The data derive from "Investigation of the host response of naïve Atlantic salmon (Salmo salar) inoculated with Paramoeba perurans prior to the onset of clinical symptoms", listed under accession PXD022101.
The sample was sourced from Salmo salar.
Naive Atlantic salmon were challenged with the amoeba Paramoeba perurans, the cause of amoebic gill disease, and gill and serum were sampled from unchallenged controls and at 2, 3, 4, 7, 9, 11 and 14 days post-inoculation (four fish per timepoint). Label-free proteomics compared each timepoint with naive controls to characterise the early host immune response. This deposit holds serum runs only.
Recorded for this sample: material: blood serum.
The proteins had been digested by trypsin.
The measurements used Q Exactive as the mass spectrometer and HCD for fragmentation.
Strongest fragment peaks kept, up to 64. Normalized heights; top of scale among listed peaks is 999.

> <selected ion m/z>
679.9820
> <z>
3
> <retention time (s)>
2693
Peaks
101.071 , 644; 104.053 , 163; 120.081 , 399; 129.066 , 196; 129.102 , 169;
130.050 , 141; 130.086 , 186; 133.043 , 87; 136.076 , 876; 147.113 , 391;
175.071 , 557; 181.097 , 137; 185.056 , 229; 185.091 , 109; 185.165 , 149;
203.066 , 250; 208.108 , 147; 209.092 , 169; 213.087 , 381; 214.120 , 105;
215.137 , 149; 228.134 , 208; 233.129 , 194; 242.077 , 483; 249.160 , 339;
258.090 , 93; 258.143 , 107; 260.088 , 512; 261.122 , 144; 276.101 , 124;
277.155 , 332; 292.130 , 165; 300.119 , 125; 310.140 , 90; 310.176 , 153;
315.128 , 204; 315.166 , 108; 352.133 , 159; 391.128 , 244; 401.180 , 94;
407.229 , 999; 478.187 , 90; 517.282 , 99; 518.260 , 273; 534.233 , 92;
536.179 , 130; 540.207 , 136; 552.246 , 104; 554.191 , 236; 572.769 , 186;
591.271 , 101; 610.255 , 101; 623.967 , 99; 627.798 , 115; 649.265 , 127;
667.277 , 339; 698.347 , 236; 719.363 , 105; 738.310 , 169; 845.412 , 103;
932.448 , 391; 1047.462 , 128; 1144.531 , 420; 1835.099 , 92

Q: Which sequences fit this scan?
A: DSGMYLVQPDSFYQPYK [99%]

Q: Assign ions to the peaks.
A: 101.071 [imm(Q)], 104.053 [imm(M)], 120.081 [imm(F)], 129.102 [y(1)-H2O], 130.086 [y(1)-NH3], 136.076 [imm(Y)], 147.113 [y(1)], 175.071 [a(2)], 185.056 [b(2)-H2O], 185.091 [internal PD-CO], 203.066 [b(2)], 213.087 [internal PD], 228.134 [internal VQ], 233.129 [internal PY-CO], 242.077 [b(3)-H2O], 249.160 [internal YL-CO], 258.090 [internal SGM-H2O], 260.088 [b(3)], 261.122 [internal PY], 276.101 [internal SGM], 277.155 [internal YL], 292.130 [internal YQ], 300.119 [internal PDS], 310.176 [y(2)], 352.133 [internal GMY], 391.128 [b(4)], 407.229 [y(3)], 518.260 [y(4)-NH3], 536.179 [b(5)-H2O], 552.246 [internal YQPY], 554.191 [b(5)], 572.769 [y(9)++], 627.798 [y(10)-H2O++], 649.265 [b(6)-H2O], 667.277 [b(6)], 698.347 [y(5)], 738.310 [internal PDSFYQ], 845.412 [y(6)], 932.448 [y(7)], 1144.531 [y(9)]

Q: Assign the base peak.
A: The identity of the m/z 407.229 peak is y(3): the last 3 residues (PYK), charge 1+.

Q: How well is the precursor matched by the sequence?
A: Taking 679.9803 as the calculated m/z, the error equals +2.5 ppm.